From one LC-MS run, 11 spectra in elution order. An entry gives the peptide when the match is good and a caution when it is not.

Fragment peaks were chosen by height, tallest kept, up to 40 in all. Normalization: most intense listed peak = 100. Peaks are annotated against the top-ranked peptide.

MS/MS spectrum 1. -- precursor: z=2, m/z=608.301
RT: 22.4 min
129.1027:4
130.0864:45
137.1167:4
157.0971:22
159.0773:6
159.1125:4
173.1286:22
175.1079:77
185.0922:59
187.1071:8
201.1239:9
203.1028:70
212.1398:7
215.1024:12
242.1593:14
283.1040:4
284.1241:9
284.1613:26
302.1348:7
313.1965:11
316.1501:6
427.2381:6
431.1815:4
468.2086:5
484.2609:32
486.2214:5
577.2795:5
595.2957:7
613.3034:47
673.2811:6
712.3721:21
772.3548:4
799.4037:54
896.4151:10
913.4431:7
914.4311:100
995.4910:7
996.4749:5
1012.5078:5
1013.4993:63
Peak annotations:
ion	m/z
y2	242.1593
y3	313.1965
y4	427.2381
y5	484.2609
y6	613.3034
y7	712.3721
y8	799.4037
y9	914.4311
y10	1013.4993
b2	203.1028
y1-18	137.1167
y6-18	595.2957
y9-18	896.4151
y10-18	995.4910
y10-17	996.4749
b2-18	185.0922
b3-18	284.1613
b5-18	486.2214
a2	175.1079
int AS	159.0773
int SV-28	159.1125
int TV-28	173.1286
int SV	187.1071
int TV	201.1239
int VD	215.1024
int VDS-18	284.1241
int VDS	302.1348
int TVD	316.1501
Proposed peptide: TTVDSVEGNASK(+8) [firm, 99%]
Chemical formula: C42[13C]6H82N12[15N]2O22

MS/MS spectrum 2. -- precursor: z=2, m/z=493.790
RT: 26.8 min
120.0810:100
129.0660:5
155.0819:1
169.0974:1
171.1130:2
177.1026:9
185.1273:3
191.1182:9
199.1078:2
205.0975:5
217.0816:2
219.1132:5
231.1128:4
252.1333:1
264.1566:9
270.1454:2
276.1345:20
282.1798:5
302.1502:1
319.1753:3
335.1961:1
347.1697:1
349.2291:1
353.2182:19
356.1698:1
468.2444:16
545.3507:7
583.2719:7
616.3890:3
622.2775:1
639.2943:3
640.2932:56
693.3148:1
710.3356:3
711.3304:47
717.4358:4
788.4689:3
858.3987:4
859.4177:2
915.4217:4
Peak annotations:
ion	m/z
y3	349.2291
y5	545.3507
y6	616.3890
y7	717.4358
y8	788.4689
b2	199.1078
b3	270.1454
b3-18	252.1333
a2	171.1130
Proposed peptide: TPATAPVPAR(+6) [fair, 75%]; alternatively another sequence or form [speculative, 25%]

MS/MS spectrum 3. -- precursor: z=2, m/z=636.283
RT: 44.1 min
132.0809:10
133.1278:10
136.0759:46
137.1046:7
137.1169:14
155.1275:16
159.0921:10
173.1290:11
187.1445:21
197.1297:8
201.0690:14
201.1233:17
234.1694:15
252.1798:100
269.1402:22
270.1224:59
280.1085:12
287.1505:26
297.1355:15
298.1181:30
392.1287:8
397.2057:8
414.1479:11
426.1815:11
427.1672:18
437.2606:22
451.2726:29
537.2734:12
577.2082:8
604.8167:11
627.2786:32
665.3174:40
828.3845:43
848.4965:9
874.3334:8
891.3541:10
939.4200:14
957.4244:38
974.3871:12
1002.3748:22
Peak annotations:
ion	m/z
y1	155.1275
y2	252.1798
y4	437.2606
y5	665.3174
y6	828.3845
y7	957.4244
y1-18	137.1169
y2-18	234.1694
y7-18	939.4200
b2-18	297.1355
b2-17	298.1181
b3-18	426.1815
b7-18	1002.3748
a2	287.1505
p-18^2	627.2786
int YC[+125.0477]	392.1287
int C[+125.0477]GQ	414.1479
int YC[+125.0477]GQ	577.2082
imm(Y)	136.0759
imm(W)	159.0921
Proposed peptide: QWEYC[+125.0477]GQPK[+8.0142] [good, 90%]

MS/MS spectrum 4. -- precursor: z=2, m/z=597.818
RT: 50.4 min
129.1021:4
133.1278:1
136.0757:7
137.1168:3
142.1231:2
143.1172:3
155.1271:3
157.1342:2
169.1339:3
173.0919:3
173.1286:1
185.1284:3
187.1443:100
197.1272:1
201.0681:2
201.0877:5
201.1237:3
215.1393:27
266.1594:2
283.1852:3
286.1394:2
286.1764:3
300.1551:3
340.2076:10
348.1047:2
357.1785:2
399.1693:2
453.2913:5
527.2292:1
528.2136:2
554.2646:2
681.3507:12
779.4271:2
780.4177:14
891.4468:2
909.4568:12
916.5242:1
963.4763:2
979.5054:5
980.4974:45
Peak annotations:
ion	m/z
y1	155.1271
y2	283.1852
y3	340.2076
y4	453.2913
y5	681.3507
y6	780.4177
y7	909.4568
y8	980.4974
b2	215.1393
b3	286.1764
y1-18	137.1168
y2-17	266.1594
y7-18	891.4468
y8-17	963.4763
b2-18	197.1272
a2	187.1443
int LA-28	157.1342
int AE-28	173.0919
int LA	185.1284
int AE	201.0877
int AEV	300.1551
int C[+125.0477]LG	399.1693
int C[+125.0477]LGQ	527.2292
int AEVC[+125.0477]	528.2136
Proposed peptide: TLAEVC[+125.0477]LGQK[+8.0142] [good, 90%]

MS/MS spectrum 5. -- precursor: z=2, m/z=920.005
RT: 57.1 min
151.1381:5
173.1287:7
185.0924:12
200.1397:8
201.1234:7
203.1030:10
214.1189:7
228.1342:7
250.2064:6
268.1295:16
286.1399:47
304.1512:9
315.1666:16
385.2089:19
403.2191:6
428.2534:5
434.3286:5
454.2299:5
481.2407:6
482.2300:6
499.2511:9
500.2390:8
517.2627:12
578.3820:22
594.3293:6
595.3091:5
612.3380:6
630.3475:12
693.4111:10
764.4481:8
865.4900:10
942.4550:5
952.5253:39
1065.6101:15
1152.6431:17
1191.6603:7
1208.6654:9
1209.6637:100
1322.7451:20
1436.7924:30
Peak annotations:
ion	m/z
y1	151.1381
y2	250.2064
y4	434.3286
y6	578.3820
y7	693.4111
y8	764.4481
y9	865.4900
y10	952.5253
y11	1065.6101
y12	1152.6431
y13	1209.6637
y14	1322.7451
y15	1436.7924
b2	203.1030
b3	304.1512
b4	403.2191
b5	517.2627
b6	630.3475
y13-18	1191.6603
b2-18	185.0924
b3-18	286.1399
b4-18	385.2089
b5-18	499.2511
b5-17	500.2390
b6-18	612.3380
int TV-28	173.1287
int NI-28	200.1397
int TV	201.1234
int VN	214.1189
int NI	228.1342
int TVN	315.1666
int TVNI	428.2534
Proposed peptide: TTTVNIGSISTADGSALVK(+4) [firm, 99%]
Chemical formula: C77H131[2H]4N21O30

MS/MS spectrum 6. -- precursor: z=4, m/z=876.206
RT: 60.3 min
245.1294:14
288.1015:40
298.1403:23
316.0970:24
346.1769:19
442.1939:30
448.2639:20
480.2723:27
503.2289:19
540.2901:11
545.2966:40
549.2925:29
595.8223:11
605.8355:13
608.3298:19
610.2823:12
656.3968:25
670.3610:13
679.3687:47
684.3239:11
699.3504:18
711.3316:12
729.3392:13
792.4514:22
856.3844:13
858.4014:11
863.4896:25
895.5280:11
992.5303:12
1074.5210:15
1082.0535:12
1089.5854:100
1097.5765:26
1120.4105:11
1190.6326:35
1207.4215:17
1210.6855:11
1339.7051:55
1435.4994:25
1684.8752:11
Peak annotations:
ion	m/z
y5	480.2723
y6	608.3298
y7	679.3687
y8	792.4514
y9	863.4896
y10	992.5303
y11	1089.5854
y11^2	545.2966
y12	1190.6326
y12^2	595.8223
y21^2	1082.0535
b6	656.3968
b9	895.5280
b9^2	448.2639
b11	1097.5765
b11^2	549.2925
b12^2	605.8355
b13	1339.7051
b13^2	670.3610
b16	1684.8752
b11-18^2	540.2901
int PF	245.1294
int EPA	298.1403
int PFT	346.1769
int PTDQ	442.1939
Proposed peptide: TPK(+4)PVEPAASDLEPFTPTDQSVTPEAIAQGGQSK(+4) [good, 90%]
Chemical formula: C152H233[2H]8N39O55

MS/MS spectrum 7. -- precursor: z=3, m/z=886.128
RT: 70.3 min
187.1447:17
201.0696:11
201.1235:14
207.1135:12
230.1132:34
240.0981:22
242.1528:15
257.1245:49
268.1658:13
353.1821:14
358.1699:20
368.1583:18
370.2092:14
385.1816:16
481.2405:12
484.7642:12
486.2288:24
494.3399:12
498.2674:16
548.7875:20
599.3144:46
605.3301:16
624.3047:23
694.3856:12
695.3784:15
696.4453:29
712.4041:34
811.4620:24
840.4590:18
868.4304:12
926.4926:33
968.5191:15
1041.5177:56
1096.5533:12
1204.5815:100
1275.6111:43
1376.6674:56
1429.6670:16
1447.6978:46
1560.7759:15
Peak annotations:
ion	m/z
y4	494.3399
y6	696.4453
y7	811.4620
y8	926.4926
y9	1041.5177
y10	1204.5815
y11	1275.6111
y12	1376.6674
y13	1447.6978
y14	1560.7759
b2	230.1132
b3	358.1699
b4	486.2288
b5	599.3144
b6	712.4041
b7	840.4590
b8	968.5191
y13-18	1429.6670
b6-18	694.3856
b6-17	695.3784
int SL	201.1235
int QQ	257.1245
int QQL	370.2092
int QQQ	385.1816
int QQQL	498.2674
Proposed peptide: TQQQLLQQQLATAYDDDTTSLLR(+6) [firm, 99%]
Chemical formula: C106[13C]6H184N32O42

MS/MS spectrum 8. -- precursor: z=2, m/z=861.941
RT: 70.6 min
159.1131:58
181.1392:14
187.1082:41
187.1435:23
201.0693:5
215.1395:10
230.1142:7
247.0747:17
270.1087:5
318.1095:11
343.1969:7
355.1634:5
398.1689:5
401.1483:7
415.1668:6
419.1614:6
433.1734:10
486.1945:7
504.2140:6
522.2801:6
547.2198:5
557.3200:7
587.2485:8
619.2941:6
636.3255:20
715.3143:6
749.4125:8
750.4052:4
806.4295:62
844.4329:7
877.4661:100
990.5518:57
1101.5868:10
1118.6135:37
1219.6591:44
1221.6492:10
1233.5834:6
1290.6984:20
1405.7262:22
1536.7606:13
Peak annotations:
ion	m/z
y1	181.1392
y3	522.2801
y4	636.3255
y5	749.4125
y6	806.4295
y7	877.4661
y8	990.5518
y9	1118.6135
y10	1219.6591
y11	1290.6984
y12	1405.7262
y13	1536.7606
b2	187.1082
b4	433.1734
b5	504.2140
y4-17	619.2941
y9-17	1101.5868
b4-18	415.1668
b6-18	587.2485
b7-18	715.3143
a2	159.1131
int TQ	230.1142
int MD	247.0747
int TQI	343.1969
int MDAT	419.1614
Proposed peptide: SVMDATQIAGLNC[+125.0477]LR[+6.0201] [good, 90%]

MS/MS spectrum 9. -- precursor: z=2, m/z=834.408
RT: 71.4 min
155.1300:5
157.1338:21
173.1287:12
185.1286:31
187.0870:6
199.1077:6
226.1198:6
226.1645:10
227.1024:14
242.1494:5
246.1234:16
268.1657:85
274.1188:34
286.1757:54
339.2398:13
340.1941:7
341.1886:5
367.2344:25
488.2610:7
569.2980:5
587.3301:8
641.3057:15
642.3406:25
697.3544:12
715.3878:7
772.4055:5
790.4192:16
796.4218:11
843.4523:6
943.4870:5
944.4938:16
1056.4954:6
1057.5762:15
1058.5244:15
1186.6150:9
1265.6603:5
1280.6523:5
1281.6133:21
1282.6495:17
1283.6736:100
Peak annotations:
ion	m/z
y1	155.1300
y8	1056.4954
y10	1281.6133
y10^2	641.3057
b2	274.1188
a2	246.1234
Proposed peptide: SWLPQNC[+125.0477]TLVDMK[+8.0142] [tentative, 40%]; alternatively another sequence or form [tentative, 60%]

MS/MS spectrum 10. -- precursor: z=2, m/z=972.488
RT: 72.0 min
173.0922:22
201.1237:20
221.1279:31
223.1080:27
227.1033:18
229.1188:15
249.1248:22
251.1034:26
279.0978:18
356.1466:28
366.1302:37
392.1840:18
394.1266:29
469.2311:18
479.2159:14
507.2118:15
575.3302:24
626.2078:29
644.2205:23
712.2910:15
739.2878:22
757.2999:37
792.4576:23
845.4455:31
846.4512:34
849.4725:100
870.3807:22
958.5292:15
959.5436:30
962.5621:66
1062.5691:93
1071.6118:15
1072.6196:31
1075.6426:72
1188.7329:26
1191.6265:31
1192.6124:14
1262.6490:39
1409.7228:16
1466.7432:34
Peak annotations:
ion	m/z
y5	575.3302
y9	1062.5691
y10	1191.6265
y11	1262.6490
y12	1409.7228
y13	1466.7432
b2	173.0922
Proposed peptide: TATGFGFAEPYNLYGSLK(+8) [good, 90%]
Chemical formula: C85[13C]6H130N18[15N]2O27

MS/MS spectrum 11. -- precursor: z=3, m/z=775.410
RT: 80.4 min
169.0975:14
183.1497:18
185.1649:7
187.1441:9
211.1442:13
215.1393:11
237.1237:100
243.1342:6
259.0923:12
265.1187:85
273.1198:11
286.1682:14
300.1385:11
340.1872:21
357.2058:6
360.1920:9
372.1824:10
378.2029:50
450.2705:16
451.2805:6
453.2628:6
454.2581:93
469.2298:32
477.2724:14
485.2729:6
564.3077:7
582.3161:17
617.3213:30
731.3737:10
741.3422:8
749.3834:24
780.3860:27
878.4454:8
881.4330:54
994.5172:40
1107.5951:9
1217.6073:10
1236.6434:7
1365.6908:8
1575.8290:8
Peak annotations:
ion	m/z
y2	286.1682
y3	357.2058
y4	454.2581
y5	617.3213
y6	780.3860
y7	881.4330
y8	994.5172
y9	1107.5951
y10	1236.6434
y11	1365.6908
y13	1575.8290
b2	265.1187
b3	378.2029
b4	477.2724
b5	564.3077
b7	749.3834
b11	1217.6073
b3-18	360.1920
b7-18	731.3737
a2	237.1237
int PA	169.0975
int PL-28	183.1497
int IT-28	187.1441
int PL	211.1442
int IT	215.1393
int LE	243.1342
int EE	259.0923
int SGQ	273.1198
int PAM	300.1385
int PLE	340.1872
int PLEE	469.2298
int PLEEI	582.3161
Proposed peptide: TYLVSGQPLEEIITYYPAMK(+8) [good, 90%]
Chemical formula: C102[13C]6H166N20[15N]2O32S

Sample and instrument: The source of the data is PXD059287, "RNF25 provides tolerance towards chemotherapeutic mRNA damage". The sample was prepared from Homo sapiens. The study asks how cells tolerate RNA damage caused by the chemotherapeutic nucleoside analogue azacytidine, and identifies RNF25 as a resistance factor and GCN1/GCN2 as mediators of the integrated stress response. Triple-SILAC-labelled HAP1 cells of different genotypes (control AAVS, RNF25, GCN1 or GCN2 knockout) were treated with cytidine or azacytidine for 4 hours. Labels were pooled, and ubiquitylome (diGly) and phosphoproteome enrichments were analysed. Sample conditions: strain: HAP1; material: cells; dose: 5 µM; time: 4 hours; extract: diGly (ubiquitin remnant) peptide enrichment. Peptides were generated by digestion with trypsin. Recorded with HCD fragmentation (instrument: Q Exactive Plus).